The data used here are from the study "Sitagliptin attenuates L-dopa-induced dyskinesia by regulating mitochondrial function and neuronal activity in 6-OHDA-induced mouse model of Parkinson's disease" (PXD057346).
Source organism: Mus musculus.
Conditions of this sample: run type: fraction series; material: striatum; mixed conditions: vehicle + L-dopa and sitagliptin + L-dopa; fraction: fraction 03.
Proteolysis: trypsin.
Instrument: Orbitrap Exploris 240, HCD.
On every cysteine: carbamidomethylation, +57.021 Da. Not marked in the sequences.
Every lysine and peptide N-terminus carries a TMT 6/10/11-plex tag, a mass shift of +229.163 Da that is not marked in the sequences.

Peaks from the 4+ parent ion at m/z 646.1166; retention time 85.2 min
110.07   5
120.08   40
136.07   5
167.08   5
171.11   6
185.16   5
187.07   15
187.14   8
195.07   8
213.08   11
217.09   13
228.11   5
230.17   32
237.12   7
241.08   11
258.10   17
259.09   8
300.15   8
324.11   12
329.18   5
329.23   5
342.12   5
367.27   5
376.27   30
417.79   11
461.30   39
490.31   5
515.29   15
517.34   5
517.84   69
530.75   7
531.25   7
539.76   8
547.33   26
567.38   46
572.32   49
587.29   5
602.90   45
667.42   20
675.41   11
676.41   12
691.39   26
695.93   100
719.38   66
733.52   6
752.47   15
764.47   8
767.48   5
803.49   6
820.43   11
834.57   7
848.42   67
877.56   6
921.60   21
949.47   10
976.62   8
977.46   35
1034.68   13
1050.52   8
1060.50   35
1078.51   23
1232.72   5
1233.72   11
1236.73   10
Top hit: VGEGFEETLGEAVISTKK, probability 50%; else VGEGFEETLGEAVLSTKK, probability 50%
Observed mass: 2580.437 Da
Marked peaks, assuming the first: 120.08 is immonium F; 171.11 is int LG; 187.07 is int GE; 230.17 is intact tag; 241.08 is int EE-H2O; 258.10 is int GEA; 259.09 is int EE; 300.15 is int LGE; 329.23 is b1; 367.27 is y2(2+); 376.27 is y1; 417.79 is y3(2+); 461.30 is y4(2+); 515.29 is b3; 517.84 is y5(2+); 567.38 is y6(2+); 572.32 is b4; 602.90 is y7(2+); 667.42 is y8(2+); 691.39 is a5; 695.93 is y9(2+); 719.38 is b5; 733.52 is y2; 752.47 is y10(2+); 820.43 is a6; 834.57 is y3; 848.42 is b6; 921.60 is y4; 949.47 is a7; 977.46 is b7; 1034.68 is y5; 1050.52 is a8; 1060.50 is b8-H2O; 1078.51 is b8